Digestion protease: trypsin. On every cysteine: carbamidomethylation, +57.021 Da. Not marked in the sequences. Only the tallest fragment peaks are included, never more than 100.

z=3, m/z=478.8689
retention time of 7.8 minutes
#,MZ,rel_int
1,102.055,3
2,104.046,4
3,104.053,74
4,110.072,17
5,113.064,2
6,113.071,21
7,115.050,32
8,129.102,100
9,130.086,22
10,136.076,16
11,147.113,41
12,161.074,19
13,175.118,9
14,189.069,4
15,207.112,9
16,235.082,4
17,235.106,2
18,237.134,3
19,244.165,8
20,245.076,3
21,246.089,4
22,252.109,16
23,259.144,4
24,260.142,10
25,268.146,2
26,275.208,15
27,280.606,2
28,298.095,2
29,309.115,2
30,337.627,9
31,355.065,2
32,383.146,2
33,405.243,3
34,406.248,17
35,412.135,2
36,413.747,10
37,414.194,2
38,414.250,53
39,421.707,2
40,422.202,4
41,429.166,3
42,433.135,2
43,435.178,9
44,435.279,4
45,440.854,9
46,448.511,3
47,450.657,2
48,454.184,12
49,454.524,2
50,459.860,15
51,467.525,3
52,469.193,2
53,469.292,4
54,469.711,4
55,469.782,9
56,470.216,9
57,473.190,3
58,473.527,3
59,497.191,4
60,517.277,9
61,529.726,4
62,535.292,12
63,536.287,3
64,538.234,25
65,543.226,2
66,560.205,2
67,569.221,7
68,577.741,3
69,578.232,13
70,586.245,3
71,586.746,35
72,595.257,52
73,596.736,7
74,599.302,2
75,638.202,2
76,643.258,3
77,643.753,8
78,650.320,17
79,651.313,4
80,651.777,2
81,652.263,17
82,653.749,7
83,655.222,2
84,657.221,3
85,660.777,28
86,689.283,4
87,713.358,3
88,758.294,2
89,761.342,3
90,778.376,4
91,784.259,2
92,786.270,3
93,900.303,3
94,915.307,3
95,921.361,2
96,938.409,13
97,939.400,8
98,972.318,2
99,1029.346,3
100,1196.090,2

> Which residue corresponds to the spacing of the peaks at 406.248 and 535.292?
They sit 129.044 apart, and that matches glutamate (E) (residue mass 129.043).

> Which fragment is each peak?
129.102 (y1-H2O+) | 104.053 (imm. M) | 595.257 (y9++) | 147.113 (y1+) | 586.746 (y9-NH3++) | 115.050 (b2+) | 660.777 (y10++) | 538.234 (y8++) | 130.086 (y1-NH3+) | 161.074 (int GM-CO) | 650.320 (y5+) | 406.248 (y3+) | 652.263 (y10-NH3++) | 110.072 (imm. H) | 252.109 (int NH) | 275.208 (y2+) | 459.860 (y11+++) | 938.409 (y7+) | 535.292 (y4+) | 260.142 (int MK) | 517.277 (y4-H2O+) | 440.854 (y10+++) | 189.069 (int GM) | 246.089 (b3+) | 259.144 (y4-H2O++) | 778.376 (y6+) | 689.283 (y11++) | 469.711 (y7++) | 497.191 (b5+) | 529.726 (y8-NH3++) | 586.245 (y9-H2O++) | 245.076 (int DE) | 473.527 (precursor-NH3+++ M+1) | 761.342 (y6-NH3+) | 473.190 (precursor-NH3+++) | 657.221 (b6+) | 1029.346 (b9+) | 102.055 (imm. E) | 900.303 (b8+) | 268.146 (y4++) | 450.657 (b8++) | 469.193 (a5+) | 651.777 (y10-H2O++) | 298.095 (int HC) | 383.146 (int MNH)

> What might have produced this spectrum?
{"GGMNHCQDEMKK": "99%"}